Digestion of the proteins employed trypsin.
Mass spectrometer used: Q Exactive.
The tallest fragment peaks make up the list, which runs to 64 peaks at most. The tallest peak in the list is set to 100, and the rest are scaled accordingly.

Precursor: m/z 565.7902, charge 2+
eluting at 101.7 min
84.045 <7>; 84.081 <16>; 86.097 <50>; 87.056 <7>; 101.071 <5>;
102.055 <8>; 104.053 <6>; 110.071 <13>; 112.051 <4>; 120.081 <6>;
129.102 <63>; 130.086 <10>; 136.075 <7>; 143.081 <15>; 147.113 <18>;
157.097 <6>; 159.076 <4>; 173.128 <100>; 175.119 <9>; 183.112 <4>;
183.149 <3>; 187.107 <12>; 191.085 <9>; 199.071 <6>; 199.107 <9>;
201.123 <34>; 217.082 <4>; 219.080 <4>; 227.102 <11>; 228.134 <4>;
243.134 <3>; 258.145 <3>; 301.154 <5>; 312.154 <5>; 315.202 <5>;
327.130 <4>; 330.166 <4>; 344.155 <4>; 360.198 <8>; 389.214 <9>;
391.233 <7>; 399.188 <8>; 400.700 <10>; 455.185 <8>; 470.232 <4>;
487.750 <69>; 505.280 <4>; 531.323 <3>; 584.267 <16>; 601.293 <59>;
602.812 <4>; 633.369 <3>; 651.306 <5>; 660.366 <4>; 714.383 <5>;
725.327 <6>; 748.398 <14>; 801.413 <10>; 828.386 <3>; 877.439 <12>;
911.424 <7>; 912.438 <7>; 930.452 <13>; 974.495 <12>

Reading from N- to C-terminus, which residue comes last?
That is lysine (K).

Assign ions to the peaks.
y1 +K at 147.11, y3 +NQ at 389.21, y5 +PD at 601.29, y5(2+) at 301.15, y6 +L at 714.38, y7 +S at 801.41, y8 +E at 930.45, b2 +SI at 201.12, b3 +E at 330.17, y1-H2O at 129.10, y1-NH3 at 130.09, y2-NH3 at 258.15, y5-NH3 at 584.27, y8-H2O at 912.44, b2-H2O at 183.11, b3-H2O at 312.15, b4-H2O at 399.19, a2 at 173.13, internal ES-H2O at 199.07, internal ES at 217.08, internal IE at 243.13, internal PDN at 327.13, internal PDNQ at 455.19, imm(E-H2O) at 84.05, imm(K-NH3) at 84.08, imm(L/I) at 86.10, imm(N) at 87.06, imm(Q) at 101.07, imm(E) at 102.06

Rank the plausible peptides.
SIESLPDNQK
ID confidence: 99%